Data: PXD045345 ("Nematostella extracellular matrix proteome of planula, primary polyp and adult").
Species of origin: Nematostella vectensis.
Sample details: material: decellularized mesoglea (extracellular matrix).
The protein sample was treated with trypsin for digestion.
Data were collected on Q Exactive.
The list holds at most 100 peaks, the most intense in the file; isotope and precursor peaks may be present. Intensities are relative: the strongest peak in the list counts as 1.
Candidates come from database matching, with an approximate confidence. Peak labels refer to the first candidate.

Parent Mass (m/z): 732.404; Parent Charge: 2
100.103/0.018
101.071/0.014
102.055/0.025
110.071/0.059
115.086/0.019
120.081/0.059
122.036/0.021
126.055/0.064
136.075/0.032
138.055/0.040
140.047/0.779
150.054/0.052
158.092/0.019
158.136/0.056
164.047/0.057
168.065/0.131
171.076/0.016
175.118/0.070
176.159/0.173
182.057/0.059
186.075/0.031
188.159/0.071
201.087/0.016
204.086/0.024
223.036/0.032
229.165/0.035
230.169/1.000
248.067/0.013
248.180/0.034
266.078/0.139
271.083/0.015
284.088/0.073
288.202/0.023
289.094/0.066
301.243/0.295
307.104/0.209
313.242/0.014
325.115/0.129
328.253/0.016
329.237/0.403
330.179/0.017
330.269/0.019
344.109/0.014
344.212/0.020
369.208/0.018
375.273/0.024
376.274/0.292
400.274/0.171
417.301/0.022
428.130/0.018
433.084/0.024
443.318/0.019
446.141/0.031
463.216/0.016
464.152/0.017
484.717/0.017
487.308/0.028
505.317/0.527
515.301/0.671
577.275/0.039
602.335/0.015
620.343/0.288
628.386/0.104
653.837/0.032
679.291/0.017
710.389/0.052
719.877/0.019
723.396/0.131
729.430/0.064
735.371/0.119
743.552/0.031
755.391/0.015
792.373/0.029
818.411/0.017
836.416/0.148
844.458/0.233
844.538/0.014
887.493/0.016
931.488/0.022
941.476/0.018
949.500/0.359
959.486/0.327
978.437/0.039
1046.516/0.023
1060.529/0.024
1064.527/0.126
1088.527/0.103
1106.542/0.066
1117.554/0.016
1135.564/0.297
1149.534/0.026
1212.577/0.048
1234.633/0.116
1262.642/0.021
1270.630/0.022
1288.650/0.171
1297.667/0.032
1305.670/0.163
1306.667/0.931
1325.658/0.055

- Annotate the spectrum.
  376.274 is y_1, 505.317 is y_2, 620.343 is y_3, 735.371 is y_4, 836.416 is y_5, 949.500 is y_6, 1064.527 is y_7, 1135.564 is y_8, 329.237 is b_1, 400.274 is b_2, 515.301 is b_3, 628.386 is b_4, 729.430 is b_5, 844.458 is b_6, 959.486 is b_7, 1088.527 is b_8, 602.335 is y_3-H2O, 818.411 is y_5-H2O, 931.488 is y_6-H2O, 1046.516 is y_7-H2O, 1117.554 is y_8-H2O, 941.476 is b_7-H2O, 301.243 is a_1, 487.308 is a_3, 1060.529 is a_8, 723.396 is prec-H2O 2+, 102.055 is immonium E, 230.169 is intact tag

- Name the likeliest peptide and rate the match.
  (tmt)-VADLTDDEK(tmt) 0.99

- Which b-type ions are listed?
  b1, b2, b3, b4, b5, b6, b7 and b8.

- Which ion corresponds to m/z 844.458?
  That peak, m/z 844.458, is b_6: the first 6 residues (VADLTD), charge 1+.